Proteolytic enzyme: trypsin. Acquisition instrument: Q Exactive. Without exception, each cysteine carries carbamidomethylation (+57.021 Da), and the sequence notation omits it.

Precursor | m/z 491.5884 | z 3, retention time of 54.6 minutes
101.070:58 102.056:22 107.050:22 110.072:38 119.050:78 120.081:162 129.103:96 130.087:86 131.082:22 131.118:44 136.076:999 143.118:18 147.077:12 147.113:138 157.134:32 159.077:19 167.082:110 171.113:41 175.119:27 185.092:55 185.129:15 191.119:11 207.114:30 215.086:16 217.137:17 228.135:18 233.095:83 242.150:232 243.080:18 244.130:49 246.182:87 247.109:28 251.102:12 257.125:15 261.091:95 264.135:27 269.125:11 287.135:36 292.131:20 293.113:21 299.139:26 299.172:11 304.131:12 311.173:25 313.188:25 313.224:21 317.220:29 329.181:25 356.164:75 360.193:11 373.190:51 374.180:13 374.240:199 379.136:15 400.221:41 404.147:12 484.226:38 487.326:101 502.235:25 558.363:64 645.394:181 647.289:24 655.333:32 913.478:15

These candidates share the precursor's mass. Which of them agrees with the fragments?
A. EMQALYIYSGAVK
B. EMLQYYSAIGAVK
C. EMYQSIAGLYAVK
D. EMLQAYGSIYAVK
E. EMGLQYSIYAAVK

B, which is EMLQYYSAIGAVK. Matched ions (b and y): 5 for A, 10 for B, 4 for C, 6 for D and 4 for E.

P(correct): 99%
Labelled peaks: 147.113 -> y(1)+, 246.182 -> y(2)+, 317.220 -> y(3)+, 374.240 -> y(4)+, 487.326 -> y(5)+, 558.363 -> y(6)+, 645.394 -> y(7)+, 261.091 -> b(2)+, 374.180 -> b(3)+, 502.235 -> b(4)+, 129.103 -> y(1)-H2O+, 130.087 -> y(1)-NH3+, 243.080 -> b(2)-H2O+, 356.164 -> b(3)-H2O+, 484.226 -> b(4)-H2O+, 647.289 -> b(5)-H2O+, 102.056 -> a(1)+, 233.095 -> a(2)+, 131.082 -> internal-SA-CO, 143.118 -> internal-IG-CO, 157.134 -> internal-AI-CO, 159.077 -> internal-SA, 171.113 -> internal-IG, 185.129 -> internal-AI, 228.135 -> internal-GAV, 242.150 -> internal-LQ, 251.102 -> internal-YS, 264.135 -> internal-QY-CO, 292.131 -> internal-QY, 313.188 -> internal-AIGA, 329.181 -> internal-SAIG, 373.190 -> internal-MLQ, 101.070 -> Imm-Q, 136.076 -> Imm-Y